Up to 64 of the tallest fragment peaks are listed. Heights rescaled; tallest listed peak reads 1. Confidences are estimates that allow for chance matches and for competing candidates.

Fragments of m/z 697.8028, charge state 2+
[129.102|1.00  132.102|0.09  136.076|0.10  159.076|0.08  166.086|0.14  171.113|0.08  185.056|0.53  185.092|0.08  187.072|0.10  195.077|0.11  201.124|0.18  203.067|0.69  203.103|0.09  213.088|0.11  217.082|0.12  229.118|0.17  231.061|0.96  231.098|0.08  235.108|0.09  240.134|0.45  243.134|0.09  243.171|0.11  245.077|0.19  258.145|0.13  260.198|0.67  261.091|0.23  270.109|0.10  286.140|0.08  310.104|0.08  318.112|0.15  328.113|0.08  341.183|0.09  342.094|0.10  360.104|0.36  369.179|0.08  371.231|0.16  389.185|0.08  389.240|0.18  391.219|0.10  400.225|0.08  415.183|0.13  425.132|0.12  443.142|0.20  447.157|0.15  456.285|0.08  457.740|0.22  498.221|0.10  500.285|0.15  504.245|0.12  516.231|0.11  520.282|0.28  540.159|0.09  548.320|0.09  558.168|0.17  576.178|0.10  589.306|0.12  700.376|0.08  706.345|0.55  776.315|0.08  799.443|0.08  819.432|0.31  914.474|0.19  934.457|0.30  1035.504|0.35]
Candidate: DDETDLGEMEKL
Confidence: near certain, 99%
Theoretical neutral mass: 1393.5919 Da; Error: -0.6 ppm; Intensity explained: 65%; Bonds covered: 9 of 11; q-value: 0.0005; Residues whose order the peaks leave open: G7-E8
Peak labels:
132.102 y1
159.076 int. GE-CO
171.113 int. LG
187.072 int. GE
201.124 int. DL-CO
203.067 a2
203.103 int. ET-CO
213.088 int. ET-H2O
217.082 int. TD
229.118 int. DL
231.061 b2
231.098 int. ET
240.134 int. EK-H2O
243.171 y2-NH3
245.077 int. DE
258.145 int. EK
260.198 y2
261.091 int. EM
286.140 int. DLG
318.112 int. GEM
342.094 b3-H2O
360.104 b3
371.231 y3-H2O
389.185 int. MEK
389.240 y3
415.183 int. DLGE
443.142 b4-H2O
447.157 int. GEME
520.282 y4
558.168 b5-H2O
576.178 b5
706.345 y6
819.432 y7
934.457 y8
1035.504 y9

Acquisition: The sample is from Caenorhabditis elegans. Conditions of this sample: strain: syp-4::ha(ie29); gfp::cosa-1(meIs8); genotype: HA-tagged SYP-4, GFP-tagged COSA-1; material: meiotic nuclei from germline; time: young adult (48 hours after L1); medium: peptone-enriched nematode growth medium with E. coli OP50; treatment: bait: anti-HA antibody (SYP-4::HA); extract: anti-HA immunoprecipitation, in-gel digestion. Enzyme: chymotrypsin.